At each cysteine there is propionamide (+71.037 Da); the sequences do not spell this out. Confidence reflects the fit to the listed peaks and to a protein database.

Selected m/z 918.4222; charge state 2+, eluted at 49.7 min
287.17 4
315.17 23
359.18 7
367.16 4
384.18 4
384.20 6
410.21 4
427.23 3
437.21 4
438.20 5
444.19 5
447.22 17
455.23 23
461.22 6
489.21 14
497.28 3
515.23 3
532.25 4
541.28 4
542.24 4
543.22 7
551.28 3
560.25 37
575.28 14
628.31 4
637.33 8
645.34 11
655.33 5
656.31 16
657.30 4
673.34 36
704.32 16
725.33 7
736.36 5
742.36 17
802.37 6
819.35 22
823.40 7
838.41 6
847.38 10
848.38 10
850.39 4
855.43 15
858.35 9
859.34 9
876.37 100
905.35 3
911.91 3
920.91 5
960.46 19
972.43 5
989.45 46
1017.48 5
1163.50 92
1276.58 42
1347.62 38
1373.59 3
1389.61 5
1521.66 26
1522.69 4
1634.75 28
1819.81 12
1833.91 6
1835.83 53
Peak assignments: y4 447.22 | y5 +Q 575.28 | y6 +E 704.32 | y7 +D 819.35 | y8 +G 876.37 | y9 +I 989.45 | y10 +C 1163.50 | y11 +L 1276.58 | y12 +A 1347.62 | y13 +C 1521.66 | y14 +L 1634.75 | b3 +SNL 315.17 | b4 +C 489.21 | b5 +A 560.25 | b6 +L 673.34 | b7 +C 847.38 | b8 +I 960.46 | b9 +G 1017.48 | b12 +DEQ 1389.61 | y8-18 858.35 | y8-17 859.34 | y9-17 972.43 | b5-18 542.24 | b5-17 543.22 | b6-18 655.33 | b6-17 656.31 | a3 287.17 | a5 532.25 | a6 645.34 | prec 1835.83 | internal LCA 359.18 | b7 13C 848.38
Interpretation: SNLCALCIGDEQGENK 0.99
Modifications: only the fixed ones | Elemental formula: C73H122N22O29S2 | Mass error: +5.9 ppm | Bonds covered: 11 of 15 | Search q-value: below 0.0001 | From protein: Lactotransferrin (LTF, P02788) | Protein positions: 520-535 | Species: Homo sapiens | Residues whose order the peaks leave open: S1-N2, G13-K16

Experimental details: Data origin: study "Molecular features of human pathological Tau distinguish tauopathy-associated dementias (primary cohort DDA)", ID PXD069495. The sample is from Homo sapiens. Sample conditions: material: cerebral cortex; clinical group: Alzheimer disease; extract: sarkosyl-insoluble fraction. Digested with trypsin. Acquisition instrument: timsTOF Pro.